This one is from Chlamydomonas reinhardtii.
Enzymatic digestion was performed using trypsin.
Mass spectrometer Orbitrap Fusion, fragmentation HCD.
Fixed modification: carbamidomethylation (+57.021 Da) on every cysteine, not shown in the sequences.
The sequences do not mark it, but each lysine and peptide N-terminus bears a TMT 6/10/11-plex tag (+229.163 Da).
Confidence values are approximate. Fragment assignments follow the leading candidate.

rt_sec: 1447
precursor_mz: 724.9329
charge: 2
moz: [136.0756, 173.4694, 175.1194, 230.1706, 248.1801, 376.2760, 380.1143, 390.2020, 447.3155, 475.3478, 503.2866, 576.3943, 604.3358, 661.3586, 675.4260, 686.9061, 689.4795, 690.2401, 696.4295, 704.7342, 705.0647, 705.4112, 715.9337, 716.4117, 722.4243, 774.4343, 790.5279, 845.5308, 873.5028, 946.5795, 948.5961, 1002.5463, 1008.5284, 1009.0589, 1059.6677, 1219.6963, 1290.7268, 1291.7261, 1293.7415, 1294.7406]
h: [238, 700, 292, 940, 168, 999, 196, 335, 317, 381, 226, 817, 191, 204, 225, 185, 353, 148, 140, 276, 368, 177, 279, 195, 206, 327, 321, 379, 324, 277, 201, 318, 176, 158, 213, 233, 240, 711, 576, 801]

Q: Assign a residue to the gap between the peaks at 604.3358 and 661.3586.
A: The observed gap, 57.0228, agrees with the residue mass of glycine (G), 57.0215.

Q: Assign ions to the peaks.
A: 376.2760 y1 +K, 447.3155 y2 +A, 675.4260 y4 +VE, 845.5308 y6 +GL, 946.5795 y7 +T, 1059.6677 y8 +L, 390.2020 b1 +C, 503.2866 b2 +L, 604.3358 b3 +T, 661.3586 b4 +G, 774.4343 b5 +L, 873.5028 b6 +V, 1002.5463 b7 +E, 715.9337 precursor-H2O++, 716.4117 precursor-NH3++, 230.1706 intact tag

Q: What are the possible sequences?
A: CLTGLVEAK
Confidence: 0.99

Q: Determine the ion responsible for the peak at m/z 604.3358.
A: Peak at m/z 604.3358, assigned b3: the first 3 residues (CLT), charge 1+.

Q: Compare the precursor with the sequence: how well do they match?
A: We calculate m/z 724.9310, so the error is +2.6 ppm.

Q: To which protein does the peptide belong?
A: Adrenodoxin reductase (EZY10, A2PZC1), residues 120 to 128; the same sequence is also encoded elsewhere (other genes: 1).

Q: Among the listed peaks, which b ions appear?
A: b1, b2, b3, b4, b5, b6 and b7.